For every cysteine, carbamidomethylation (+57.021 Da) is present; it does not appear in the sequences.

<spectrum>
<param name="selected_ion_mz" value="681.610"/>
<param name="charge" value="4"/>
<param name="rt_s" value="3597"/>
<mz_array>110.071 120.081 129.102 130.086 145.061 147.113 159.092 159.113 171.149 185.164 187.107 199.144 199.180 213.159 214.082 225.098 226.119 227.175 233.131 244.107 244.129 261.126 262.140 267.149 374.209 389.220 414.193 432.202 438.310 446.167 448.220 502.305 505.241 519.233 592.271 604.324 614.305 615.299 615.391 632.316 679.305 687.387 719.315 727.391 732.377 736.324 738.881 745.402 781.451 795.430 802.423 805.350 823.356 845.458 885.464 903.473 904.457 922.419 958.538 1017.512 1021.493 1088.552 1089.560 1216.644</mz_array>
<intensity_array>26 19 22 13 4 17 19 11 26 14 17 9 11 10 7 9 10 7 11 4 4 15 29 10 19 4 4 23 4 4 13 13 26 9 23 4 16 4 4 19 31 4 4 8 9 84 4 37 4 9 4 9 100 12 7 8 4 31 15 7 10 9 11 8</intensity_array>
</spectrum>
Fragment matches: imm H at 110.071, imm F at 120.081, y1-H2O at 129.102, y1-NH3 at 130.086, internal-SG at 145.061, y1 at 147.113, imm W at 159.092, internal-VS-CO at 159.113, internal-VV-CO at 171.149, internal-IV-CO at 185.164, internal-VS at 187.107, internal-VV at 199.144, internal-LL-CO at 199.180, internal-IV at 213.159, internal-HS at 225.098, internal-LL at 227.175, internal-M[Oxidation]L-CO at 233.131, internal-GW at 244.107, y2-H2O at 244.129, internal-M[Oxidation]L at 261.126, y2 at 262.140, a2 at 267.149, internal-M[Oxidation]LI at 374.209, internal-KM[Oxidation]L at 389.220, b3-H2O at 414.193, b3 at 432.202, internal-SGWD at 446.167, y3 at 448.220, internal-KM[Oxidation]LI at 502.305, y4 at 505.241, b4 at 519.233, y5 at 592.271, a5 at 604.324, b5-H2O at 614.305, b5 at 632.316, y6 at 679.305, b6-H2O at 727.391, y7 at 736.324, b13++ at 738.881, b6 at 745.402, b14++ at 795.430, b7 at 802.423, y8-H2O at 805.350, y8 at 823.356, b8-H2O at 885.464, b8 at 903.473, y9 at 922.419, b9 at 1017.512, y10 at 1021.493, b10 at 1088.552, b10 M+1 at 1089.560, b11 at 1216.644
Suggested sequence: FFHSLLGTNAKM[Oxidation]LIIVVSGSSGWDK
Match confidence: high
Modified residues: oxidation on M12
Theoretical neutral mass: 2722.4153 Da
Backbone bonds with an ion: 21 of 24
Protein match: Histamine N-methyltransferase (HNMT, P50135)
Position in protein: 157-181
Observed mass: 2722.411 Da
Order taken from the database: F1-H3, M12-L13

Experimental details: The analysed material came from Homo sapiens. The digest was prepared with trypsin. Fragmentation by HCD.